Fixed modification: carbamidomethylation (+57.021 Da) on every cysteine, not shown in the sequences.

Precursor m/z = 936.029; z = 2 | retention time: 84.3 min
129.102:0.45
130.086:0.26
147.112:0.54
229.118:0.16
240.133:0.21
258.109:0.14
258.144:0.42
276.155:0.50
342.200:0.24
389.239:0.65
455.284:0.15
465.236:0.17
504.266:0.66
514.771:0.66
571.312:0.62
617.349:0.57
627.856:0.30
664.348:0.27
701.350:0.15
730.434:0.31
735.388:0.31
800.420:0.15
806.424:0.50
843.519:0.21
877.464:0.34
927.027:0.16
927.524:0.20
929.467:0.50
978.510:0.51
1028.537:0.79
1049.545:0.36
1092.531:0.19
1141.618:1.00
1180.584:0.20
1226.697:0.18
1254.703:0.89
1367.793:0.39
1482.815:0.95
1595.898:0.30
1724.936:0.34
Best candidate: SRLQSEVEVLIIDLEK
Confidence: 99%
Other contenders: none found
PTMs: none; Calculated monoisotopic mass: 1870.0411 Da; Bonds covered: 10 of 15; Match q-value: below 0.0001; From protein: Paramyosin (100114679, A0A7M7H8N9); Location: 347-362; Organism: Nasonia vitripennis
Fragment matches: 129.102: y1-H2O, 130.086: y1-NH3, 147.112: y1, 229.118: internal EV, 258.144: y2-H2O, 276.155: y2, 342.200: internal EVL, 389.239: y3, 455.284: internal EVLI, 465.236: b8(2+), 504.266: y4, 514.771: b9(2+), 571.312: b10(2+), 617.349: y5, 627.856: b11(2+), 701.350: b6, 730.434: y6, 800.420: b7, 843.519: y7, 927.027: p-H2O(2+), 927.524: p-H2O(2+) 13C, 929.467: b8, 1028.537: b9, 1141.618: b10, 1254.703: b11, 1367.793: b12, 1482.815: b13, 1595.898: b14, 1724.936: b15
Another precursor seems to contribute: EKLCYVALDFEQEMATAAASTSLEK/3 at m/z 935.78, with 664.348: y6, 735.388: y7, 806.424: y8, 877.464: y9, 978.510: y10, 1049.545: y11, 1092.531: b9, 1180.584: y12

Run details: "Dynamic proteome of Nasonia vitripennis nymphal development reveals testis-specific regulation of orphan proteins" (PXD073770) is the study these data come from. The sample was sourced from Nasonia vitripennis. Proteins were digested with trypsin. Run on Q Exactive HF.